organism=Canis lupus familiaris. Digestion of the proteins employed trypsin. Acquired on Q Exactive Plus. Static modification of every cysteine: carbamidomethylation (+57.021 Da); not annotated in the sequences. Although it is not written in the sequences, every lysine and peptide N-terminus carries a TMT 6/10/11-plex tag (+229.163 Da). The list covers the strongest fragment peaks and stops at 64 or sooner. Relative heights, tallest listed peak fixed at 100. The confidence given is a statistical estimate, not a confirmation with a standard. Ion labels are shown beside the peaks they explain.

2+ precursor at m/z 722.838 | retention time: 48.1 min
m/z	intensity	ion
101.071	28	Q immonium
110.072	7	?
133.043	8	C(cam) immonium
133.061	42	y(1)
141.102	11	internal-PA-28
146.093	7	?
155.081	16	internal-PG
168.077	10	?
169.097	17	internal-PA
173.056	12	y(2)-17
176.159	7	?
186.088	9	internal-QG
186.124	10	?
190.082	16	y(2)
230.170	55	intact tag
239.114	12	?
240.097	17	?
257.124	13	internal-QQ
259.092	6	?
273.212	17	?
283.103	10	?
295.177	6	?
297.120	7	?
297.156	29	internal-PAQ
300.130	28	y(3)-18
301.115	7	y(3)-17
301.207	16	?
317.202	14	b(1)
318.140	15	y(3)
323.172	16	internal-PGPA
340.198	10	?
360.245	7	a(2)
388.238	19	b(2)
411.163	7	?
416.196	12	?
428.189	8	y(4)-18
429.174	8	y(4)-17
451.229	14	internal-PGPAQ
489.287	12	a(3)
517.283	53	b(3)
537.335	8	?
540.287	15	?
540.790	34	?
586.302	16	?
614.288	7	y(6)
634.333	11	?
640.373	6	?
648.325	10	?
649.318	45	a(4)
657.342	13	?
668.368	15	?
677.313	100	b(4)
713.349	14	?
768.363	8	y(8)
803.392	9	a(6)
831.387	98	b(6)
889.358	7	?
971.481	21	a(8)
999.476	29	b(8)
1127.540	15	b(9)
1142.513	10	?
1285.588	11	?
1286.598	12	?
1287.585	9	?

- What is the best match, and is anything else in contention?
  SAECPGPAQQGN, probability 0.99

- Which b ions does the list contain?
  b1, b2, b3, b4, b6, b8 and b9.

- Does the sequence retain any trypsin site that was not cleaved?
  No missed sites.

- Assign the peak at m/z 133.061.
  m/z 133.061 represents y(1), namely the last residue (N), charge 1+.